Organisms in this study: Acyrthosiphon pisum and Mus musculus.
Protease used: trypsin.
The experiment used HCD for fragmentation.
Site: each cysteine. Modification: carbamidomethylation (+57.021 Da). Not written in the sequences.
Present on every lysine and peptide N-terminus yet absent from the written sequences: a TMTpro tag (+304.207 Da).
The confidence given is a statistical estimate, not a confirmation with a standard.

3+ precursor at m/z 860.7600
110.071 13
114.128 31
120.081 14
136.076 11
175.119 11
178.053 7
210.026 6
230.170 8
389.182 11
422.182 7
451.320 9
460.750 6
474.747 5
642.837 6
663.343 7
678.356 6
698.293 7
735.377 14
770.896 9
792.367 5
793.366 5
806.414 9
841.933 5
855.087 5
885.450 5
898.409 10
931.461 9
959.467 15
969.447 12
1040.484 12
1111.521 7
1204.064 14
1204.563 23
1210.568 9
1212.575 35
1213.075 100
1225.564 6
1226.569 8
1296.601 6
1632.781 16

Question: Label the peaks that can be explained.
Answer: 175.119 [y1], 422.182 [y3], 698.293 [y5], 898.409 [y7], 969.447 [y8], 1040.484 [y9], 1111.521 [y10], 1225.564 [y11], 1296.601 [y12], 1632.781 [y16], 959.467 [y18²⁺], 663.343 [b3], 474.747 [b5²⁺], 642.837 [b9²⁺], 678.356 [b10²⁺], 735.377 [b11²⁺], 770.896 [b12²⁺], 806.414 [b13²⁺], 841.933 [b14²⁺], 885.450 [b15²⁺], 793.366 [y6-H2O], 931.461 [b5-NH3], 855.087 [precursor-NH3³⁺], 120.081 [imm(F)], 1226.569 [y11 M+1]

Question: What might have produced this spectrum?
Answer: GWDREPPAAANAAASLFECSR
Conf.: high